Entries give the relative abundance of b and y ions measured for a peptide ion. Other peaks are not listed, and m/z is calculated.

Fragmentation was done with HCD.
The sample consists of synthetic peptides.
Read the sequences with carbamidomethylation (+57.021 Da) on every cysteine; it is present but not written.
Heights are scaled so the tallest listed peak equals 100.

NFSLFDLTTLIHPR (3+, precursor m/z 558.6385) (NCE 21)
mz 262.119 intensity 25 = b2
mz 272.172 intensity 5 = y2
mz 349.151 intensity 3 = b3
mz 368.727 intensity 1 = y6(2+)
mz 409.231 intensity 7 = y3
mz 419.251 intensity 2 = y7(2+)
mz 475.793 intensity 2 = y8(2+)
mz 522.315 intensity 5 = y4
mz 533.306 intensity 8 = y9(2+)
mz 606.840 intensity 26 = y10(2+)
mz 635.399 intensity 2 = y5
mz 663.382 intensity 17 = y11(2+)
mz 706.898 intensity 100 = y12(2+)
mz 736.446 intensity 3 = y6
mz 780.433 intensity 4 = y13(2+)
mz 837.494 intensity 3 = y7

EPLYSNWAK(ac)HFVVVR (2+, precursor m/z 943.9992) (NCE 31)
mz 175.119 intensity 43 = y1
mz 227.103 intensity 15 = b2
mz 274.187 intensity 31 = y2
mz 340.187 intensity 11 = b3
mz 373.256 intensity 52 = y3
mz 503.250 intensity 13 = b4
mz 619.393 intensity 52 = y5
mz 649.362 intensity 8 = y10(2+)
mz 692.878 intensity 15 = y11(2+)
mz 756.452 intensity 96 = y6
mz 774.410 intensity 26 = y12(2+)
mz 879.478 intensity 8 = y14(2+)
mz 926.557 intensity 76 = y7
mz 997.594 intensity 100 = y8
mz 1183.673 intensity 47 = y9
mz 1297.716 intensity 41 = y10
mz 1384.748 intensity 80 = y11
mz 1547.812 intensity 29 = y12
mz 1660.896 intensity 6 = y13

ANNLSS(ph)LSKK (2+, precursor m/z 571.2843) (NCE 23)
mz 147.113 intensity 39 = y1
mz 186.087 intensity 53 = b2
mz 275.208 intensity 7 = y2
mz 300.130 intensity 69 = b3
mz 362.240 intensity 24 = y3
mz 413.214 intensity 45 = b4
mz 475.324 intensity 16 = y4
mz 478.744 intensity 82 = y8(2+)
mz 535.766 intensity 43 = y9(2+)
mz 642.322 intensity 25 = y5
mz 729.354 intensity 100 = y6
mz 842.438 intensity 44 = y7
mz 956.481 intensity 42 = y8
mz 995.456 intensity 16 = b9

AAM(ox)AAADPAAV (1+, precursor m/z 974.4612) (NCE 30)
mz 143.081 intensity 4 = b2
mz 189.123 intensity 5 = y2
mz 290.117 intensity 63 = b3
mz 357.213 intensity 80 = y4
mz 361.154 intensity 74 = b4
mz 432.191 intensity 100 = b5
mz 472.240 intensity 16 = y5
mz 503.228 intensity 50 = b6
mz 618.255 intensity 48 = b7
mz 685.352 intensity 3 = y8
mz 715.308 intensity 12 = b8
mz 786.345 intensity 22 = b9
mz 857.382 intensity 13 = b10

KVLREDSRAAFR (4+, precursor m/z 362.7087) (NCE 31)
mz 175.119 intensity 8 = y1
mz 322.187 intensity 3 = y2
mz 354.201 intensity 100 = y6(2+)
mz 393.224 intensity 4 = y3
mz 407.555 intensity 16 = y10(3+)
mz 411.714 intensity 3 = y7(2+)
mz 414.732 intensity 1 = b7(2+)
mz 440.577 intensity 55 = y11(3+)
mz 464.262 intensity 9 = y4
mz 476.236 intensity 3 = y8(2+)

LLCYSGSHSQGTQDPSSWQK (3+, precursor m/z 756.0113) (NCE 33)
mz 147.113 intensity 13 = y1
mz 227.175 intensity 28 = b2
mz 275.171 intensity 13 = y2
mz 366.687 intensity 6 = y6(2+)
mz 387.206 intensity 17 = b3
mz 461.251 intensity 14 = y3
mz 548.283 intensity 10 = y4
mz 635.315 intensity 7 = y5
mz 732.367 intensity 100 = y6
mz 743.339 intensity 8 = y13(2+)
mz 815.366 intensity 6 = y15(2+)
mz 847.394 intensity 18 = y7
mz 858.882 intensity 24 = y16(2+)
mz 859.876 intensity 4 = b16(2+)
mz 940.414 intensity 21 = y17(2+)
mz 975.453 intensity 4 = y8
mz 1020.429 intensity 44 = y18(2+)
mz 1076.501 intensity 3 = y9
mz 1133.522 intensity 15 = y10
mz 1261.581 intensity 3 = y11
mz 1348.613 intensity 10 = y12

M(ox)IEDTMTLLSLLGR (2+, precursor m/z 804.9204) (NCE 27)
mz 175.119 intensity 12 = y1
mz 232.140 intensity 40 = y2
mz 261.127 intensity 73 = b2
mz 345.224 intensity 18 = y3
mz 390.169 intensity 48 = b3
mz 458.309 intensity 22 = y4
mz 505.196 intensity 18 = b4
mz 545.341 intensity 74 = y5
mz 606.244 intensity 23 = b5
mz 658.425 intensity 77 = y6
mz 771.509 intensity 51 = y7
mz 872.556 intensity 65 = y8
mz 1003.597 intensity 72 = y9
mz 1104.645 intensity 32 = y10
mz 1219.672 intensity 70 = y11
mz 1348.714 intensity 100 = y12
mz 1461.798 intensity 14 = y13

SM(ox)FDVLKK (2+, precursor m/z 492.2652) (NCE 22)
mz 147.113 intensity 33 = y1
mz 235.075 intensity 58 = b2
mz 275.208 intensity 13 = y2
mz 375.231 intensity 2 = y6(2+)
mz 382.143 intensity 7 = b3
mz 388.292 intensity 7 = y3
mz 448.749 intensity 18 = y7(2+)
mz 487.360 intensity 19 = y4
mz 497.170 intensity 20 = b4
mz 596.238 intensity 10 = b5
mz 602.387 intensity 18 = y5
mz 709.323 intensity 12 = b6
mz 749.456 intensity 100 = y6
mz 837.417 intensity 6 = b7

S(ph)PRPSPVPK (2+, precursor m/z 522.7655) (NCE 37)
mz 147.113 intensity 19 = y1
mz 244.166 intensity 100 = y2
mz 421.160 intensity 3 = b3
mz 439.266 intensity 22 = y8(2+)
mz 605.244 intensity 9 = b5
mz 624.372 intensity 2 = y6
mz 801.365 intensity 13 = b7
mz 898.418 intensity 1 = b8

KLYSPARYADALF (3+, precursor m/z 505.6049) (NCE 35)
mz 166.086 intensity 100 = y1
mz 242.186 intensity 5 = b2
mz 279.170 intensity 5 = y2
mz 405.250 intensity 2 = b3
mz 492.282 intensity 2 = b4
mz 525.790 intensity 2 = b9(2+)
mz 583.304 intensity 23 = b10(2+)
mz 618.822 intensity 18 = b11(2+)
mz 675.364 intensity 3 = b12(2+)
mz 816.473 intensity 1 = b7
mz 1165.600 intensity 2 = b10
mz 1236.637 intensity 3 = b11

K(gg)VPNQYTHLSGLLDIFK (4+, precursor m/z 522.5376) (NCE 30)
mz 147.113 intensity 18 = y1
mz 277.158 intensity 12 = b4(2+)
mz 294.181 intensity 39 = y2
mz 318.192 intensity 7 = y5(2+)
mz 342.214 intensity 48 = b2
mz 407.265 intensity 21 = y3
mz 522.292 intensity 100 = y4
mz 553.309 intensity 7 = b4
mz 571.832 intensity 18 = y10(2+)
mz 582.646 intensity 65 = y15(3+)
mz 622.356 intensity 18 = y11(2+)
mz 635.376 intensity 31 = y5
mz 670.341 intensity 22 = b11(2+)
mz 681.368 intensity 7 = b5
mz 703.888 intensity 31 = y12(2+)
mz 726.883 intensity 12 = b12(2+)
mz 767.917 intensity 11 = y13(2+)
mz 805.482 intensity 12 = y7
mz 824.938 intensity 23 = y14(2+)
mz 873.465 intensity 21 = y15(2+)
mz 892.514 intensity 37 = y8
mz 1005.598 intensity 16 = y9
mz 1142.657 intensity 7 = y10
mz 1243.704 intensity 3 = y11
mz 1339.675 intensity 4 = b11

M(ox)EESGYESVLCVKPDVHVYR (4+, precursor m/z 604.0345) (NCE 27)
mz 175.119 intensity 6 = y1
mz 277.085 intensity 25 = b2
mz 287.658 intensity 12 = y4(2+)
mz 337.193 intensity 65 = y5(2+)
mz 406.128 intensity 18 = b3
mz 424.889 intensity 14 = y10(3+)
mz 437.251 intensity 10 = y3
mz 443.233 intensity 21 = y7(2+)
mz 462.583 intensity 28 = y11(3+)
mz 495.606 intensity 4 = y12(3+)
mz 507.280 intensity 14 = y8(2+)
mz 524.617 intensity 14 = y13(3+)
mz 556.814 intensity 14 = y9(2+)
mz 567.631 intensity 14 = y14(3+)
mz 574.310 intensity 4 = y4
mz 621.986 intensity 16 = y15(3+)
mz 636.830 intensity 83 = y10(2+)
mz 640.993 intensity 20 = y16(3+)
mz 670.003 intensity 33 = y17(3+)
mz 693.372 intensity 100 = y11(2+)
mz 713.018 intensity 10 = y18(3+)
mz 713.245 intensity 5 = b6
mz 742.906 intensity 26 = y12(2+)
mz 786.422 intensity 67 = y13(2+)
mz 842.287 intensity 4 = b7
mz 850.943 intensity 41 = y14(2+)
mz 870.876 intensity 5 = b15(2+)
mz 885.458 intensity 32 = y7
mz 929.319 intensity 10 = b8
mz 960.985 intensity 13 = y16(2+)
mz 1004.501 intensity 4 = y17(2+)

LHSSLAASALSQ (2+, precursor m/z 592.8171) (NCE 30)
mz 147.076 intensity 100 = y1
mz 234.108 intensity 64 = y2
mz 251.150 intensity 12 = b2
mz 338.182 intensity 3 = b3
mz 347.193 intensity 5 = y3
mz 384.206 intensity 3 = b8(2+)
mz 418.230 intensity 3 = y4
mz 476.267 intensity 3 = b10(2+)
mz 519.783 intensity 7 = b11(2+)
mz 538.298 intensity 3 = b5
mz 609.336 intensity 12 = b6
mz 680.373 intensity 14 = b7
mz 767.405 intensity 9 = b8
mz 838.442 intensity 26 = b9
mz 951.526 intensity 24 = b10
mz 1038.558 intensity 5 = b11

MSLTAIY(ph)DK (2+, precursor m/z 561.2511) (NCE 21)
mz 147.113 intensity 8 = y1
mz 219.080 intensity 41 = b2
mz 262.140 intensity 4 = y2
mz 332.164 intensity 16 = b3
mz 395.673 intensity 2 = y6(2+)
mz 433.212 intensity 27 = b4
mz 452.215 intensity 30 = y7(2+)
mz 495.731 intensity 4 = y8(2+)
mz 504.249 intensity 14 = b5
mz 505.169 intensity 37 = y3
mz 617.333 intensity 6 = b6
mz 618.253 intensity 58 = y4
mz 689.291 intensity 73 = y5
mz 790.338 intensity 100 = y6
mz 860.362 intensity 3 = b7
mz 903.422 intensity 51 = y7
mz 990.454 intensity 44 = y8